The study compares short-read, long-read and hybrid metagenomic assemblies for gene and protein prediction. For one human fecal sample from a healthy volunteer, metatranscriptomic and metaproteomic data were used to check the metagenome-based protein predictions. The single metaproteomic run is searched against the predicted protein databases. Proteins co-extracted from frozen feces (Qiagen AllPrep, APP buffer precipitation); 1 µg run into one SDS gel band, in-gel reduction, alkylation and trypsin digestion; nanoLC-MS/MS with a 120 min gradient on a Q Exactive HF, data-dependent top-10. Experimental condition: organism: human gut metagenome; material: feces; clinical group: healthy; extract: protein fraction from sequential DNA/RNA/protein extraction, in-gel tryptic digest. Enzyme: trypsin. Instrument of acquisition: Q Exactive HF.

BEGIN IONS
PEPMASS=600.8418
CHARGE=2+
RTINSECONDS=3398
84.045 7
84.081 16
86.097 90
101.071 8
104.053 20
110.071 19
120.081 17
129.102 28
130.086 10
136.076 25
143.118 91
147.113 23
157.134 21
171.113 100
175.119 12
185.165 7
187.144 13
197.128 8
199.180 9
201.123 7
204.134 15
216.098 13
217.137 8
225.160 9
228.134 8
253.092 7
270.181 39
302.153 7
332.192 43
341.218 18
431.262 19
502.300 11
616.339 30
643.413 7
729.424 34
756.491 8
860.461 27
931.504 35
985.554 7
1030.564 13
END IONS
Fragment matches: Imm-K-17 (84.081); Imm-L/I (86.097); Imm-M (104.053); y1-18 (129.102); y1-17 (130.086); a2 (143.118); y1 (147.113); b2 (171.113); y2 (204.134); LN internal (228.134); b3 (270.181); VAM internal (302.153); y4 (332.192); b4 (341.218); y5 (431.262); y6 (502.300); y7 (616.339); y8 (729.424); y9 (860.461); y10 (931.504); y11 (1030.564)
ID: AVVAMLNAVGAGK - very strong, 99%
PTMs: none
Theoretical neutral mass: 1199.6696 Da
Precursor error: -0.5 ppm
Cleavages seen: 10 of 12
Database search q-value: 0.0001
Measured neutral mass: 1199.669 Da